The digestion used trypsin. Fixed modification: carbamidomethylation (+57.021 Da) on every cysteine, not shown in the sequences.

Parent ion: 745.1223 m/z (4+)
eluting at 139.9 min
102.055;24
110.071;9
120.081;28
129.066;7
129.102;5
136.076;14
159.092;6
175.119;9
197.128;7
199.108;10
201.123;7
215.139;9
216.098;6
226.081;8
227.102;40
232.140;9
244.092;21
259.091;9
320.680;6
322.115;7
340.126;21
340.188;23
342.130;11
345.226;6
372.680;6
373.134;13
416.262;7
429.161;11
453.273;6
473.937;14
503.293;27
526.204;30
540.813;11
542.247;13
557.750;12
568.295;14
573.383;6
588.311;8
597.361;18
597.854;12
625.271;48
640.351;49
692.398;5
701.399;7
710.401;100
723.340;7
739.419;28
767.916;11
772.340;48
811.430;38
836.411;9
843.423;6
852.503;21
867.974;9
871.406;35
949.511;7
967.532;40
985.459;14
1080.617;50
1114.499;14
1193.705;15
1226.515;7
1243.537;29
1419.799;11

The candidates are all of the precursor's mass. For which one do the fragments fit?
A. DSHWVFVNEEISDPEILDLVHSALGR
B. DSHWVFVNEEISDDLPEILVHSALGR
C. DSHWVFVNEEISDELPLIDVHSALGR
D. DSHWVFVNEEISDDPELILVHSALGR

A, peptide DSHWVFVNEEISDPEILDLVHSALGR. Totals of matched b and y ions: 29 for A, 24 for B, 26 for C and 24 for D.

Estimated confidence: confident, 99%
Assignments:
710.401 → y13^2+
1080.617 → y10
640.351 → y6
772.340 → b6
625.271 → b5
967.532 → y9
227.102 → PE internal
811.430 → y15^2+
871.406 → b7
526.204 → b4
1243.537 → b10
739.419 → y7
120.081 → imm F
503.293 → y5
102.055 → imm E
340.188 → PEI internal
852.503 → y8
340.126 → b3
244.092 → NE internal
597.361 → y11^2+
1193.705 → y11
985.459 → b8
568.295 → PEILD internal
1114.499 → b9
473.937 → y13^3+
373.134 → NEE internal
557.750 → b9^2+
429.161 → SDPE internal
1419.799 → y13
767.916 → y14^2+
540.813 → y10^2+
342.130 → DPE internal
199.108 → PE-CO internal
232.140 → y2
259.091 → EE internal
867.974 → y16^2+
110.071 → imm H
175.119 → y1
226.081 → NE-H2O internal
1226.515 → b10-NH3
416.262 → y4
949.511 → y9-H2O
201.123 → IS internal
701.399 → y13-H2O^2+
322.115 → b3-H2O
320.680 → y6^2+
159.092 → imm W
216.098 → NE-CO internal
453.273 → PEIL internal
345.226 → y3